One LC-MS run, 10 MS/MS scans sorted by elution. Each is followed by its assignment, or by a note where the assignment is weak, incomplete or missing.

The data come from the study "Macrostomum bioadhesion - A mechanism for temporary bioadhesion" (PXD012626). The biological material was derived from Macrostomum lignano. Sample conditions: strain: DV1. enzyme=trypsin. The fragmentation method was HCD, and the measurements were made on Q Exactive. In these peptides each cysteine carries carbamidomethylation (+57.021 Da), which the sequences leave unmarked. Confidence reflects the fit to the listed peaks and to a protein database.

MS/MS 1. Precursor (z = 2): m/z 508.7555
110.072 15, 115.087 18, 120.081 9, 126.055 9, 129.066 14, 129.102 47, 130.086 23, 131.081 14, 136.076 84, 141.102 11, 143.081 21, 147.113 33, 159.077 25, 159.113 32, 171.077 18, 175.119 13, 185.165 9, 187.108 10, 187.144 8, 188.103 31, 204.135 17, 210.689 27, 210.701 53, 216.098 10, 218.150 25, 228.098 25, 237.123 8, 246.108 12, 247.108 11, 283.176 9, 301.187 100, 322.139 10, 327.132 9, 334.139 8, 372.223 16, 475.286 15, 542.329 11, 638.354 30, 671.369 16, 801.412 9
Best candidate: NTYYASVAK (prob. 99%)
Formula: C46H69N11O15
Error: -1.0 ppm
Order not fixed by the main ion series: N1-T2, A5-V7
Marked peaks: y1 = 147.113, y2 = 218.150, y5 = 475.286, y6 = 638.354, y7 = 801.412, b2 = 216.098, y1-H2O = 129.102, y1-NH3 = 130.086, a2 = 188.103, internal YAS = 322.139, immonium Y = 136.076

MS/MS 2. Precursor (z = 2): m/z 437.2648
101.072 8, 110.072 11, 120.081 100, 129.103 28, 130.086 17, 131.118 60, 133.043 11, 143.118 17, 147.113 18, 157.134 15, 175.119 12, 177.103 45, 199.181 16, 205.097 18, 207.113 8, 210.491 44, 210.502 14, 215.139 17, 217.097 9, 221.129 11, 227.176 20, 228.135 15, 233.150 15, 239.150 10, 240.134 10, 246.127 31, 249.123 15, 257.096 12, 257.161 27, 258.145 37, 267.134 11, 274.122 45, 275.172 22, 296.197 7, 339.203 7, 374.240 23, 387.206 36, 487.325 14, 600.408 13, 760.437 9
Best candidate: LCLLVQK (prob. 99%)
Formula: C39H72N10O10S
Error: -0.4 ppm
Order not fixed by the main ion series: none
Marked peaks: y1 = 147.113, y2 = 275.172, y3 = 374.240, y4 = 487.325, y5 = 600.408, y6 = 760.437, b2 = 274.122, b3 = 387.206, y1-H2O = 129.103, y1-NH3 = 130.086, y2-H2O = 257.161, y2-NH3 = 258.145, a2 = 246.127, immonium Q = 101.072, immonium C(cam) = 133.043

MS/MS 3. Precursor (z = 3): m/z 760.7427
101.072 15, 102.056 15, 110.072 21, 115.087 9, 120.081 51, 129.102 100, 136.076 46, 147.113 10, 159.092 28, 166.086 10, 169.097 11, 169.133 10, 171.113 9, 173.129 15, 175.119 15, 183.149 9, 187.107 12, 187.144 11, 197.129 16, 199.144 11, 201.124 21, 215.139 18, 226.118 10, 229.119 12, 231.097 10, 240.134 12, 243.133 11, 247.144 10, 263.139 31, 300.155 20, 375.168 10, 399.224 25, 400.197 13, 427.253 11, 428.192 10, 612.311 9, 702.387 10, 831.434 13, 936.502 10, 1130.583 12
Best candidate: KYTVTITELTGELENANKQK (prob. 90%)
Formula: C99H166N26O35
Error: +2.4 ppm
Order not fixed by the main ion series: K1-E8, L9-T10, G11-L13, N15-Q19
Marked peaks: y1 = 147.113, y6 = 702.387, y7 = 831.434, y10 = 1130.583, b8 = 936.502, y1-H2O = 129.102, immonium Q = 101.072, immonium E = 102.056, immonium Y = 136.076

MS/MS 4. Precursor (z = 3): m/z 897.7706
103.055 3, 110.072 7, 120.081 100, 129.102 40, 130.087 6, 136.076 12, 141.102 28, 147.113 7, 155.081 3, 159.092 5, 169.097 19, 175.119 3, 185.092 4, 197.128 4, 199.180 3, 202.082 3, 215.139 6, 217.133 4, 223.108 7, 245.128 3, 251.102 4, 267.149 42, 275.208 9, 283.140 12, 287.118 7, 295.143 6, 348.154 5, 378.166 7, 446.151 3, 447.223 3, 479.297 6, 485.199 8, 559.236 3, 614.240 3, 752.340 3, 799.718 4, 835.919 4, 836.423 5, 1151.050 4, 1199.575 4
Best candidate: FFPANSDEIIDYEGDRTLEGFKK (prob. 60%)
Marked peaks: y1 = 147.113, y2 = 275.208, y4 = 479.297, y14++ = 835.919, y21+++ = 799.718, b2 = 295.143, y1-H2O = 129.102, y1-NH3 = 130.087, a2 = 267.149, internal PA-CO = 141.102, internal PA = 169.097, internal TL-H2O = 197.128, internal NS = 202.082, internal TL = 215.139, internal FP-CO = 217.133, internal FP = 245.128, internal PAN = 283.140, internal NSDE = 446.151, internal LEGF = 447.223, internal PANSD = 485.199, internal PANSDE = 614.240, immonium F = 120.081, immonium Y = 136.076, y14++ M+1 = 836.423

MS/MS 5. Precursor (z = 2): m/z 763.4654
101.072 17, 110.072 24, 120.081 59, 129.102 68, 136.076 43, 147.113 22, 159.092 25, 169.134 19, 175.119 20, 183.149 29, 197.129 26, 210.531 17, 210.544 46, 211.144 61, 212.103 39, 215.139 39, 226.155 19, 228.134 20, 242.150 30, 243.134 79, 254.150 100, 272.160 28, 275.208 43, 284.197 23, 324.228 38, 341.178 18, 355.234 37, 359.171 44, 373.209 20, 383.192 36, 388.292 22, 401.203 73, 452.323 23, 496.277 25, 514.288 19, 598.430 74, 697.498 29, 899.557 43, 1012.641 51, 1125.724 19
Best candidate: GTIEILSDVPLIKK (prob. 99%)
Formula: C70H124N16O21
Error: +2.3 ppm
Order not fixed by the main ion series: G1-I3, S7-D8, P10-L11
Marked peaks: y1 = 147.113, y2 = 275.208, y3 = 388.292, y5 = 598.430, y6 = 697.498, y8 = 899.557, y9 = 1012.641, y10 = 1125.724, b3 = 272.160, b4 = 401.203, b5 = 514.288, y1-H2O = 129.102, b3-H2O = 254.150, b4-H2O = 383.192, b5-H2O = 496.277, a4 = 373.209, internal PLI = 324.228, internal PLIK = 452.323

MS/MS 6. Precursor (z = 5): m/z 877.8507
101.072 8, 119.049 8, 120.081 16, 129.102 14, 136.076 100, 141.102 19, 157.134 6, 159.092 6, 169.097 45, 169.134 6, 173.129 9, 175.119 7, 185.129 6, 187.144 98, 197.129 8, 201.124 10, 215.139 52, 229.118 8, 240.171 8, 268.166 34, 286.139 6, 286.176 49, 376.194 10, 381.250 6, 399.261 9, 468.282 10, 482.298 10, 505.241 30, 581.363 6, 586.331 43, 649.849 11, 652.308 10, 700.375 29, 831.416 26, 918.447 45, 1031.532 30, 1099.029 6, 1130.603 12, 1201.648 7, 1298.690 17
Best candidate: TIALTVEPCIKEQGCDLEAKPVSVVEGYPAVLSMNPLSNR (prob. 90%)
Formula: C190H314N50O62S3
Error: +1.2 ppm
Order not fixed by the main ion series: T1-I2, T5-Y28, P36-L37, S38-N39
Marked peaks: y1 = 175.119, y3 = 376.194, y5 = 586.331, y6 = 700.375, y7 = 831.416, y8 = 918.447, y9 = 1031.532, y10 = 1130.603, y11 = 1201.648, y12 = 1298.690, y12++ = 649.849, b2 = 215.139, b3 = 286.176, b4 = 399.261, b2-H2O = 197.129, b3-H2O = 268.166, b4-H2O = 381.250, b5-H2O = 482.298, b6-H2O = 581.363, a2 = 187.144, internal PA-CO = 141.102, internal IA-CO = 157.134, internal PA = 169.097, internal TV-CO = 173.129, internal IA = 185.129, internal TV = 201.124, internal VE = 229.118, internal VEG = 286.139, internal PAVLS = 468.282, immonium Q = 101.072, immonium Y = 136.076

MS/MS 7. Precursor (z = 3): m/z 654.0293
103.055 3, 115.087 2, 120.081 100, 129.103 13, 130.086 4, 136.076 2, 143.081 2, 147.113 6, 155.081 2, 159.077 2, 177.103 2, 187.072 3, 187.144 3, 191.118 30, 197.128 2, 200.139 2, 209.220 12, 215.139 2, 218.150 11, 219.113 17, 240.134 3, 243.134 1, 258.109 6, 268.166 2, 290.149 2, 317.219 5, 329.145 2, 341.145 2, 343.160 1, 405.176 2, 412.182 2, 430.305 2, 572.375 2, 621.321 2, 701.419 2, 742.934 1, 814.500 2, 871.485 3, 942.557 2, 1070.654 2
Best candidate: FAADAATLEKQIEAALVAK (prob. 99%)
Formula: C88H146N22O28
Error: -0.8 ppm
Order not fixed by the main ion series: F1-A2, A6-E9
Marked peaks: y1 = 147.113, y2 = 218.150, y3 = 317.219, y4 = 430.305, y6 = 572.375, y7 = 701.419, y8 = 814.500, y9 = 942.557, y10 = 1070.654, y14++ = 742.934, y17++ = 871.485, b2 = 219.113, b3 = 290.149, b4 = 405.176, y1-H2O = 129.103, y1-NH3 = 130.086, y2-H2O = 200.139, b12-H2O++ = 621.321, a2 = 191.118, internal AA-CO = 115.087, internal AA = 143.081, internal AD-CO = 159.077, internal AD = 187.072, internal TL-CO = 187.144, internal TL-H2O = 197.128, internal TL = 215.139, internal LE = 243.134, internal AAD = 258.109, internal AADA = 329.145, immonium F = 120.081

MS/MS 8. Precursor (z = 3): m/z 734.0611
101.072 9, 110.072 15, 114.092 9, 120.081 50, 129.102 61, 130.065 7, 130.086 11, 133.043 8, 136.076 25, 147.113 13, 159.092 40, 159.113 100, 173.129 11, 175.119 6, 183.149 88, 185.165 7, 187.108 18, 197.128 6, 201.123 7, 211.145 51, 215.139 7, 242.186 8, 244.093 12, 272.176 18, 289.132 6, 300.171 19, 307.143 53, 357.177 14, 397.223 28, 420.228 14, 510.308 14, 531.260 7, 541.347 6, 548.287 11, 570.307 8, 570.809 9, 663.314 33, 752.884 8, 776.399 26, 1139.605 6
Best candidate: SVPLWLKLSADDVIDQICK (prob. 90%)
Formula: C99H162N24O30S
Error: +0.2 ppm
Order not fixed by the main ion series: S1-V2, P3-L6, K7-V13
Marked peaks: y1 = 147.113, y2 = 307.143, y3 = 420.228, y4 = 548.287, y5 = 663.314, y6 = 776.399, y13++ = 752.884, b2 = 187.108, y1-H2O = 129.102, y1-NH3 = 130.086, y2-H2O = 289.132, y4-NH3 = 531.260, a2 = 159.113, internal IDQ = 357.177, internal PLW = 397.223, internal PLWL = 510.308, internal LWLK = 541.347, immonium Q = 101.072, immonium C(cam) = 133.043, immonium W = 159.092

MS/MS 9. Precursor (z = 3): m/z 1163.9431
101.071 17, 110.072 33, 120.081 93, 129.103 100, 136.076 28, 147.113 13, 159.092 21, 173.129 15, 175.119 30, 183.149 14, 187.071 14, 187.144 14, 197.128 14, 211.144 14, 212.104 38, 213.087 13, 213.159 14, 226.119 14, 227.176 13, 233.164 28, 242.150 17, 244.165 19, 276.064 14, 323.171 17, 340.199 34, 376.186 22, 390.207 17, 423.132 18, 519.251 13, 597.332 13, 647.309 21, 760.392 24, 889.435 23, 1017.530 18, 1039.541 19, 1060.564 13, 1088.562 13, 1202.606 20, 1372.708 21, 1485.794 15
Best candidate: LFDPNKTGVIELGVFCDVLGLNAKEIQEQSR (prob. 90%)
Formula: C154H249N41O49S
Error: +2.9 ppm
Order not fixed by the main ion series: L1-D3, P4-V18, G20-L21, Q29-S30
Marked peaks: y1 = 175.119, y3 = 390.207, y4 = 519.251, y5 = 647.309, y6 = 760.392, y7 = 889.435, y8 = 1017.530, y9 = 1088.562, y10 = 1202.606, y12 = 1372.708, y13 = 1485.794, b3 = 376.186, a2 = 233.164, internal PNK = 340.199, internal FCD = 423.132, internal PNKTGV = 597.332, immonium Q = 101.071, immonium F = 120.081

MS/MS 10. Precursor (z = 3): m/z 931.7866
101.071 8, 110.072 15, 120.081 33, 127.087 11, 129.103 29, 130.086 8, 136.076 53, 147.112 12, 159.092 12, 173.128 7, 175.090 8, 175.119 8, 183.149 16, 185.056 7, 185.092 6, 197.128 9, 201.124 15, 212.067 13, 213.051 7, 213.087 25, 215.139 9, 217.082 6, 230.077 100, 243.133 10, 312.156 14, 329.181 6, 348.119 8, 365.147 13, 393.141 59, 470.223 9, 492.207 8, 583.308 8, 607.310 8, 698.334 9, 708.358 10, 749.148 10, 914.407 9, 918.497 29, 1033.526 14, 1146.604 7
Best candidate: DNYVPDVSALDTDLEIDPITSEMLK (prob. 90%)
Formula: C121H193N27O46S
Error: +2.4 ppm
Order not fixed by the main ion series: D1-N2, P5-E15, P18-I19, S21-L24
Marked peaks: y1 = 147.112, y5 = 607.310, y6 = 708.358, y8 = 918.497, y9 = 1033.526, y10 = 1146.604, b2 = 230.077, b3 = 393.141, b4 = 492.207, y1-H2O = 129.103, y1-NH3 = 130.086, b2-H2O = 212.067, b2-NH3 = 213.051, a3 = 365.147, internal PD-CO = 185.092, internal VP = 197.128, internal PD = 213.087, internal IT = 215.139, internal DT = 217.082, internal LE = 243.133, internal VPD = 312.156, internal SEM = 348.119, internal PDVSA = 470.223, internal PDVSAL = 583.308, immonium Y = 136.076